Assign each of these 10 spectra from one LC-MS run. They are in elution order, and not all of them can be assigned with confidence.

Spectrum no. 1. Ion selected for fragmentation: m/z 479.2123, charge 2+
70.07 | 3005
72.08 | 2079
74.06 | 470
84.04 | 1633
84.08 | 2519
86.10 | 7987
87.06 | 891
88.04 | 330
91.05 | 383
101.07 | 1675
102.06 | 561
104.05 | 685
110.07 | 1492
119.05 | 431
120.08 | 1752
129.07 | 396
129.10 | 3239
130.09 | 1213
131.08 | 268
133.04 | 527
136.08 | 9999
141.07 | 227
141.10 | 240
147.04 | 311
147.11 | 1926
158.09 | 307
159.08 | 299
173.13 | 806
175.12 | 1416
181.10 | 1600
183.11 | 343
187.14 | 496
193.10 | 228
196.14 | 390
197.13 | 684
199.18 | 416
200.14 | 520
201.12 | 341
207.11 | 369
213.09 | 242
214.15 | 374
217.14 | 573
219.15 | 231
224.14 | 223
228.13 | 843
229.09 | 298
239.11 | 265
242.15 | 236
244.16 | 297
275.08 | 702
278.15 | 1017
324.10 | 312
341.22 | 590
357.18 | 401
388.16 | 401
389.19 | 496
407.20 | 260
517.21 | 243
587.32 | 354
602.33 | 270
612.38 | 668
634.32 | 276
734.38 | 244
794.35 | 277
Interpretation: YC(cam)NLEMK (0.65); alternatively anything else (0.35)
Peak identities:
| m/z | ion |
|---|---|
| 147.11 | y_1 |
| 278.15 | y_2 |
| 407.20 | y_3 |
| 634.32 | y_5 |
| 794.35 | y_6 |
| 324.10 | b_2 |
| 129.10 | y_1-18 |
| 130.09 | y_1-17 |
| 389.19 | y_3-18 |
| 357.18 | internal NLE |
| 388.16 | internal C(cam)NL |
| 517.21 | internal C(cam)NLE |
| 84.04 | E-18 immonium |
| 84.08 | K-17 immonium |
| 86.10 | L/I immonium |
| 87.06 | N immonium |
| 102.06 | E immonium |
| 104.05 | M immonium |
| 133.04 | C(cam) immonium |
| 136.08 | Y immonium |

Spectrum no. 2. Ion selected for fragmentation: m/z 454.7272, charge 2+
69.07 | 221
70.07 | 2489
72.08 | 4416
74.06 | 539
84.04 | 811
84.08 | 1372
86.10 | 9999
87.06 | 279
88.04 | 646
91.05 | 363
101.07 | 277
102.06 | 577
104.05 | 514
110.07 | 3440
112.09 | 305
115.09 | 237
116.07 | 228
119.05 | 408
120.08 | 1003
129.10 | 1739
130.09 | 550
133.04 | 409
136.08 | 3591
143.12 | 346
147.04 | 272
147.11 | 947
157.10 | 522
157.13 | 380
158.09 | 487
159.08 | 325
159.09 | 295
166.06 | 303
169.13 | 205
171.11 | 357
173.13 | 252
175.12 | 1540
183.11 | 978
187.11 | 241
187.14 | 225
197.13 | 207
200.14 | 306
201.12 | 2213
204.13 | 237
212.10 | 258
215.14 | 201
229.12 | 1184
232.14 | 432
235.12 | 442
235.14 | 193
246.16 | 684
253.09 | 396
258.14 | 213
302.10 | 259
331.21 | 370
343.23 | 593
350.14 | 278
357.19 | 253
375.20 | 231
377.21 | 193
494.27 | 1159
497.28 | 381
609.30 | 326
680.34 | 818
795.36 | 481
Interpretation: LDADYVGR (0.99)
Theoretical neutral mass: 907.4399 Da
Backbone bonds with an ion: 7 of 7
Specificity: one end was not made by the enzyme
Residues whose order the peaks leave open: none
Peak identities:
| m/z | ion |
|---|---|
| 175.12 | y_1 |
| 232.14 | y_2 |
| 331.21 | y_3 |
| 494.27 | y_4 |
| 609.30 | y_5 |
| 680.34 | y_6 |
| 795.36 | y_7 |
| 229.12 | b_2 |
| 158.09 | y_1-17 |
| 201.12 | a_2 |
| 129.10 | internal VG-28 |
| 157.10 | internal VG |
| 302.10 | internal DAD |
| 350.14 | internal ADY |
| 72.08 | V immonium |
| 86.10 | L/I immonium |
| 88.04 | D immonium |
| 112.09 | R-17 immonium |
| 136.08 | Y immonium |

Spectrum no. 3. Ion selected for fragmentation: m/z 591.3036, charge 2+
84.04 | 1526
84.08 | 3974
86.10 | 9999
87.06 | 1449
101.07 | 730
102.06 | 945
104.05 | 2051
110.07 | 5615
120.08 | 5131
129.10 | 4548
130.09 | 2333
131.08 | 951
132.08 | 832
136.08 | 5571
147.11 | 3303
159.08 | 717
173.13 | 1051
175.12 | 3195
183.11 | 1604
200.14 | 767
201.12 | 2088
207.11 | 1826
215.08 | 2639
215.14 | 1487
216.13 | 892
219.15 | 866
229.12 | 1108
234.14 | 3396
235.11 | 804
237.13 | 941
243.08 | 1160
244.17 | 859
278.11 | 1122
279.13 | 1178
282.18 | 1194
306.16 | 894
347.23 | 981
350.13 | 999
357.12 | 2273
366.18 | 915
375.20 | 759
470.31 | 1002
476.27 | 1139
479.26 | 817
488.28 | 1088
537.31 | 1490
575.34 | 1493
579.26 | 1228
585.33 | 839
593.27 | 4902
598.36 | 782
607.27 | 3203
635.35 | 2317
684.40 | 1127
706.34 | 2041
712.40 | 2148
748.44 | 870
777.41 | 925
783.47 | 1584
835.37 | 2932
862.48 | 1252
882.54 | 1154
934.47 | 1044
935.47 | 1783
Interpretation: C(pyrocam)VNLHVEISK (0.75); alternatively anything else (0.25)
Peak identities:
| m/z | ion |
|---|---|
| 147.11 | y_1 |
| 234.14 | y_2 |
| 347.23 | y_3 |
| 476.27 | y_4 |
| 575.34 | y_5 |
| 712.40 | y_6 |
| 243.08 | b_2 |
| 357.12 | b_3 |
| 607.27 | b_5 |
| 706.34 | b_6 |
| 835.37 | b_7 |
| 129.10 | y_1-18 |
| 130.09 | y_1-17 |
| 216.13 | y_2-18 |
| 215.08 | a_2 |
| 366.18 | internal HVE |
| 479.26 | internal LHVE |
| 84.04 | E-18 immonium |
| 84.08 | K-17 immonium |
| 86.10 | L/I immonium |
| 87.06 | N immonium |
| 102.06 | E immonium |
| 110.07 | H immonium |

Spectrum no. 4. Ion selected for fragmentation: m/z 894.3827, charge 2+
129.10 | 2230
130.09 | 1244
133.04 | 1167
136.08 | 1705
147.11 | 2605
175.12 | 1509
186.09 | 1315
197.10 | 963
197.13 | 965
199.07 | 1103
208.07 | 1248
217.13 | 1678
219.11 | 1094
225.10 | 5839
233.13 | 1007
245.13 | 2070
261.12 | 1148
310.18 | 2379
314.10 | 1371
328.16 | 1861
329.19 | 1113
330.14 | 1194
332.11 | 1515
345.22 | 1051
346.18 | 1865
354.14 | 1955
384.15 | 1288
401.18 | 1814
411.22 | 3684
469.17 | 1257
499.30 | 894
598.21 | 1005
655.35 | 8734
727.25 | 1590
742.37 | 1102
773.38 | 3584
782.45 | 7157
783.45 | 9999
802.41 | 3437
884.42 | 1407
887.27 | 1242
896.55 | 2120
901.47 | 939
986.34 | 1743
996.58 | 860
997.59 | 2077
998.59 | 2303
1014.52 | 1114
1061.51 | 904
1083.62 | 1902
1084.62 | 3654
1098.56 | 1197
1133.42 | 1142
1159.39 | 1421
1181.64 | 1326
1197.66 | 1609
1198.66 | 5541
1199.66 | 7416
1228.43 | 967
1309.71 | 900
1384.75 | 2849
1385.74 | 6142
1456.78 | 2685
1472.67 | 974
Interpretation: SHEDEEC(cam)VFPFTYK (0.99)
Theoretical neutral mass: 1786.7509 Da
Backbone bonds with an ion: 11 of 13
Specificity: one end was not made by the enzyme
Residues whose order the peaks leave open: S1-H2, P10-F11
Peak identities:
| m/z | ion |
|---|---|
| 147.11 | y_1 |
| 310.18 | y_2 |
| 411.22 | y_3 |
| 655.35 | y_5 |
| 802.41 | y_6 |
| 1061.51 | y_8 |
| 225.10 | b_2 |
| 354.14 | b_3 |
| 469.17 | b_4 |
| 598.21 | b_5 |
| 727.25 | b_6 |
| 887.27 | b_7 |
| 986.34 | b_8 |
| 1133.42 | b_9 |
| 129.10 | y_1-18 |
| 130.09 | y_1-17 |
| 197.10 | a_2 |
| 328.16 | internal PFT-18 |
| 346.18 | internal PFT |
| 133.04 | C(cam) immonium |
| 136.08 | Y immonium |

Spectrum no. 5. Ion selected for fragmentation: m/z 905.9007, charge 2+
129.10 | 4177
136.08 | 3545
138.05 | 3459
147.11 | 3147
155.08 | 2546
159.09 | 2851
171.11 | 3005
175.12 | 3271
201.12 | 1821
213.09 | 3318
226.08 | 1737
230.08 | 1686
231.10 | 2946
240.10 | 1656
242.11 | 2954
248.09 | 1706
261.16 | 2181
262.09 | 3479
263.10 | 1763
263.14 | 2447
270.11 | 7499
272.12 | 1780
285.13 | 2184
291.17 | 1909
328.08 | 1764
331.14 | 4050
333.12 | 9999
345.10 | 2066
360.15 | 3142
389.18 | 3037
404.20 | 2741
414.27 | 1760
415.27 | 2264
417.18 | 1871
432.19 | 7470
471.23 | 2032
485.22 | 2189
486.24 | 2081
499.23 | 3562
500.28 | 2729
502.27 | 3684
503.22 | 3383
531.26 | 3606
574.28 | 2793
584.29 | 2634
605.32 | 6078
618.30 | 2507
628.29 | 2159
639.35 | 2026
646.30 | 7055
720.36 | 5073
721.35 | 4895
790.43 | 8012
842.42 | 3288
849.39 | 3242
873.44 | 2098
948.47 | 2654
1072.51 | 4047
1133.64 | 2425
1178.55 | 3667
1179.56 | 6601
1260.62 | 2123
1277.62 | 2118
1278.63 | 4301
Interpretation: TPYHFPVTEFTENND (0.90)
Theoretical neutral mass: 1809.7846 Da
Backbone bonds with an ion: 5 of 14
Specificity: one end was not made by the enzyme
Residues whose order the peaks leave open: T1-H4, P6-V7, T8-E9, F10-N13, N14-D15
Peak identities:
| m/z | ion |
|---|---|
| 248.09 | y_2 |
| 499.23 | b_4 |
| 646.30 | b_5 |
| 842.42 | b_7 |
| 1072.51 | b_9 |
| 230.08 | y_2-18 |
| 345.10 | y_3-17 |
| 628.29 | b_5-18 |
| 171.11 | a_2 |
| 471.23 | a_4 |
| 618.30 | a_5 |
| 136.08 | Y immonium |

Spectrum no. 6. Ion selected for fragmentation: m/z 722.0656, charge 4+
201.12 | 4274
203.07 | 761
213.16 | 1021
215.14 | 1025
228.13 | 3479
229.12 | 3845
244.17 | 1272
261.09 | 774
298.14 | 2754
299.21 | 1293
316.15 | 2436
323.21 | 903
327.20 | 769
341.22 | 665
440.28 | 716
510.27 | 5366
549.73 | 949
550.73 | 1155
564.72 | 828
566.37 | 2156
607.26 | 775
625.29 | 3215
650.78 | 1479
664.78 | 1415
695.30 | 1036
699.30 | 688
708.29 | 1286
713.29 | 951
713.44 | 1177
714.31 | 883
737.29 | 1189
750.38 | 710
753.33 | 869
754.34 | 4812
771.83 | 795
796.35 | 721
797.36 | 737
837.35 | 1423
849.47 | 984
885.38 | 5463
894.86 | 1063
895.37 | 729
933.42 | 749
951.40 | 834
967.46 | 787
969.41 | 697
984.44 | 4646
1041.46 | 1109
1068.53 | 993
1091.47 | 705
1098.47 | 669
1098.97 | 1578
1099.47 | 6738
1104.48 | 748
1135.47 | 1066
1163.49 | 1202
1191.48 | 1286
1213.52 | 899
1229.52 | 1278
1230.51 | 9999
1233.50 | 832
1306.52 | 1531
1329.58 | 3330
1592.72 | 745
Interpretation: IDSLMEN(deam)DREQSHVMDVMEDSFTR (0.90)
Theoretical neutral mass: 2884.2314 Da
Backbone bonds with an ion: 13 of 23
Residues whose order the peaks leave open: I1-D2, L4-M5, D8-H13, S21-R24
Peak identities:
| m/z | ion |
|---|---|
| 510.27 | y_4 |
| 625.29 | y_5 |
| 754.34 | y_6 |
| 885.38 | y_7 |
| 984.44 | y_8 |
| 1099.47 | y_9 |
| 1230.51 | y_10 |
| 1329.58 | y_11 |
| 1041.46 | y_17(2+) |
| 1098.97 | y_18(2+) |
| 1163.49 | y_19(2+) |
| 229.12 | b_2 |
| 316.15 | b_3 |
| 951.40 | b_16(2+) |
| 298.14 | b_3-18 |
| 201.12 | a_2 |
| 203.07 | internal DS |
| 261.09 | internal ME |

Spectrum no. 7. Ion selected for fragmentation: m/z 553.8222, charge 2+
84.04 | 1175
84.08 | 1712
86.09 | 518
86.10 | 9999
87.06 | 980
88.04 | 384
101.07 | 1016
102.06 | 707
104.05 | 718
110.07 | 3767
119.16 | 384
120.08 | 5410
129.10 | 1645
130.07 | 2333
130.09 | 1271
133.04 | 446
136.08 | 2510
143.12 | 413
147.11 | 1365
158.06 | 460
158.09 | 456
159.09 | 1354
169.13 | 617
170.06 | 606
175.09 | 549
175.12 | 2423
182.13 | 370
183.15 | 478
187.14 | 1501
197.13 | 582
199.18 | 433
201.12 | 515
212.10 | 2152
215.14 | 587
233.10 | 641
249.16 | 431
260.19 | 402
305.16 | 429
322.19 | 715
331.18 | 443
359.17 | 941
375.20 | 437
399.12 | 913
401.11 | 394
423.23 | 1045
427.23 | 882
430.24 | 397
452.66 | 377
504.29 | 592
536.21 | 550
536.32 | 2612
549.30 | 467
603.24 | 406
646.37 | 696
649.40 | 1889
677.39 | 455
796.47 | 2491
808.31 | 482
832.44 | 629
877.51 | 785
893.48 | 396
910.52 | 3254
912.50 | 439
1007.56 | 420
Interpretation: VPNFLLTFR (0.99)
Theoretical neutral mass: 1105.6284 Da
Backbone bonds with an ion: 8 of 8
Specificity: one end was not made by the enzyme
Residues whose order the peaks leave open: none
Peak identities:
| m/z | ion |
|---|---|
| 175.12 | y_1 |
| 322.19 | y_2 |
| 423.23 | y_3 |
| 536.32 | y_4 |
| 649.40 | y_5 |
| 796.47 | y_6 |
| 910.52 | y_7 |
| 1007.56 | y_8 |
| 504.29 | y_8(2+) |
| 197.13 | b_2 |
| 158.09 | y_1-17 |
| 305.16 | y_2-17 |
| 893.48 | y_7-17 |
| 169.13 | a_2 |
| 187.14 | internal LT-28 |
| 212.10 | internal PN |
| 215.14 | internal LT |
| 359.17 | internal PNF |
| 375.20 | internal NFL |
| 86.10 | L/I immonium |
| 87.06 | N immonium |
| 120.08 | F immonium |

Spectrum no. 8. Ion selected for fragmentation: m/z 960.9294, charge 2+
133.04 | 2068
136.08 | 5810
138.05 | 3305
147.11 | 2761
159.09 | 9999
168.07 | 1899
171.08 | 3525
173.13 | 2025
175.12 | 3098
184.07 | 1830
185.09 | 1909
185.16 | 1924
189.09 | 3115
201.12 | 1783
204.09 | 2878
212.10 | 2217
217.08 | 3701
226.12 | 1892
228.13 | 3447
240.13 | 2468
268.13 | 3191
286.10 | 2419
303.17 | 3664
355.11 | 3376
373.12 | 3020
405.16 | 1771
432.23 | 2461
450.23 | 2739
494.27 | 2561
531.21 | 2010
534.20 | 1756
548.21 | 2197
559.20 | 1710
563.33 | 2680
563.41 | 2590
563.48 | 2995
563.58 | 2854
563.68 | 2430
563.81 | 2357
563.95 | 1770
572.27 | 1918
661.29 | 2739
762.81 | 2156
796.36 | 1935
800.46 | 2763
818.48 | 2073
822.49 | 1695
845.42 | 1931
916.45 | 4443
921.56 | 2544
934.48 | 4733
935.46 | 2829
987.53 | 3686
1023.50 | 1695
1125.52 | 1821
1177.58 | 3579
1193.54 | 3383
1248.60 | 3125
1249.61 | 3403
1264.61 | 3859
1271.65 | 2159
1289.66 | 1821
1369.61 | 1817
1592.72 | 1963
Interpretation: STDTEEDNIAALLFSS(ph)K (0.85); alternatively STDTEEDNIAALLFS(ph)SK (0.15)
These differ only in where the modification sits.
Theoretical neutral mass: 1919.8401 Da
Backbone bonds with an ion: 8 of 16
Residues whose order the peaks leave open: S1-T2, D3-T4, E6-I9, A11-L12, F14-S16
Peak identities, assuming the first:
| m/z | ion |
|---|---|
| 147.11 | y_1 |
| 548.21 | y_4 |
| 661.29 | y_5 |
| 845.42 | y_7 |
| 916.45 | y_8 |
| 189.09 | b_2 |
| 405.16 | b_4 |
| 534.20 | b_5 |
| 303.17 | y_3-98 |
| 450.23 | y_4-98 |
| 818.48 | y_8-98 |
| 1289.66 | y_12-98 |
| 171.08 | b_2-18 |
| 286.10 | b_3-18 |

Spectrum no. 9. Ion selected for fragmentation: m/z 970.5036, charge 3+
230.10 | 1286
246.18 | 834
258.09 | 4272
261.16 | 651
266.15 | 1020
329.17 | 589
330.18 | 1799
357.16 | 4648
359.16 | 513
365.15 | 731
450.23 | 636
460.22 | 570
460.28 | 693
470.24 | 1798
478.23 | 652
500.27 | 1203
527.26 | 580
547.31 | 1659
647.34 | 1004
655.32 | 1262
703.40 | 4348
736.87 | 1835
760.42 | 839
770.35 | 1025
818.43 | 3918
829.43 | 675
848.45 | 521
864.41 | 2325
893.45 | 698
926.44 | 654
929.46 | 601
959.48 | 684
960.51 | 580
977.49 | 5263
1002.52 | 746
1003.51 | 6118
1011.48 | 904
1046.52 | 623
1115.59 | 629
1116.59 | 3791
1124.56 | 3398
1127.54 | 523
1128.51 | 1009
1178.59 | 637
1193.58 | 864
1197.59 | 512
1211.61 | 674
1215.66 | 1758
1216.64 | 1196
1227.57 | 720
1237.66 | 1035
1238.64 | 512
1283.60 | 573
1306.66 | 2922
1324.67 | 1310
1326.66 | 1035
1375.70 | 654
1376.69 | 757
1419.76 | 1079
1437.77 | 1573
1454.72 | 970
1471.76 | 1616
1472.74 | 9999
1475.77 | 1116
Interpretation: GSYGIKEEIFLSIPC(cam)VLGQN(deam)GVSDVVK (0.99)
Theoretical neutral mass: 2908.4892 Da
Backbone bonds with an ion: 17 of 26
Residues whose order the peaks leave open: G1-G4, K6-E8, G18-Q19, G21-V22, D24-V25, V26-K27
Peak identities:
| m/z | ion |
|---|---|
| 246.18 | y_2 |
| 460.28 | y_4 |
| 547.31 | y_5 |
| 703.40 | y_7 |
| 818.43 | y_8 |
| 1003.51 | y_10 |
| 1116.59 | y_11 |
| 1215.66 | y_12 |
| 1375.70 | y_13 |
| 1472.74 | y_14 |
| 736.87 | y_14(2+) |
| 1216.64 | y_22(2+) |
| 365.15 | b_4 |
| 478.23 | b_5 |
| 864.41 | b_8 |
| 977.49 | b_9 |
| 1124.56 | b_10 |
| 1237.66 | b_11 |
| 1324.67 | b_12 |
| 1437.77 | b_13 |
| 929.46 | y_9-17 |
| 1454.72 | y_14-18 |
| 460.22 | b_5-18 |
| 959.48 | b_9-18 |
| 1306.66 | b_12-18 |
| 1419.76 | b_13-18 |
| 450.23 | a_5 |
| 230.10 | internal PC(cam)-28 |
| 258.09 | internal PC(cam) |
| 261.16 | internal IF |
| 357.16 | internal PC(cam)V |
| 359.16 | internal N(deam)GVS |
| 470.24 | internal IPC(cam)V |
| 500.27 | internal IKEE |
| 527.26 | internal PC(cam)VLG |
| 655.32 | internal PC(cam)VLGQ |
| 1376.69 | y_13 isotope |

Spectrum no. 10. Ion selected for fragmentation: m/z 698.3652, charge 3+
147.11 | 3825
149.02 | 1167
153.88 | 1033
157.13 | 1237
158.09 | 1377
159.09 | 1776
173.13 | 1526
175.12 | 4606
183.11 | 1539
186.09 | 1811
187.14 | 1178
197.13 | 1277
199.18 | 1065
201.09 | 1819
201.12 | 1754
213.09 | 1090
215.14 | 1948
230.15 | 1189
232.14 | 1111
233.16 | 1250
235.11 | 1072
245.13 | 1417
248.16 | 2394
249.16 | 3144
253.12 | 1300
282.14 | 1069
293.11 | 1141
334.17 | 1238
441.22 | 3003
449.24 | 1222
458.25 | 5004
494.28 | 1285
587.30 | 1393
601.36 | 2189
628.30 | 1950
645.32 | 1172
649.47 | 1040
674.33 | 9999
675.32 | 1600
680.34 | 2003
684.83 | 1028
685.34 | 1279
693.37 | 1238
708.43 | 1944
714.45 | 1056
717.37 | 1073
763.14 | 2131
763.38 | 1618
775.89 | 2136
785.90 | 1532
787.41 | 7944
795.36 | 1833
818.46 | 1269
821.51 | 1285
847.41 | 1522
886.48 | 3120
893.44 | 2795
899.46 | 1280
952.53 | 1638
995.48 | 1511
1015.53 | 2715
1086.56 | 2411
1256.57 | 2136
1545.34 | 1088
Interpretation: YLGVESPFLAEVLSEPWR via the M+1 peak (0.99)
Theoretical neutral mass: 2091.0677 Da
Backbone bonds with an ion: 10 of 17
Residues whose order the peaks leave open: Y1-G3, V4-F8, P16-W17
Peak identities:
| m/z | ion |
|---|---|
| 175.12 | y_1 |
| 458.25 | y_3 |
| 587.30 | y_4 |
| 674.33 | y_5 |
| 787.41 | y_6 |
| 886.48 | y_7 |
| 1015.53 | y_8 |
| 1086.56 | y_9 |
| 334.17 | b_3 |
| 893.44 | b_8 |
| 158.09 | y_1-17 |
| 441.22 | y_3-17 |
| 899.46 | y_16-18(2+) |
| 249.16 | a_2 |
| 173.13 | internal LS-28 |
| 183.11 | internal LS-18 |
| 201.09 | internal AE |
| 201.12 | internal LS |
| 245.13 | internal PF |
| 159.09 | W immonium |

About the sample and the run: The sample comes from Ovis aries. Experimental condition: strain: hair sheep. The proteins had been digested by trypsin. These spectra were measured on Q Exactive Plus.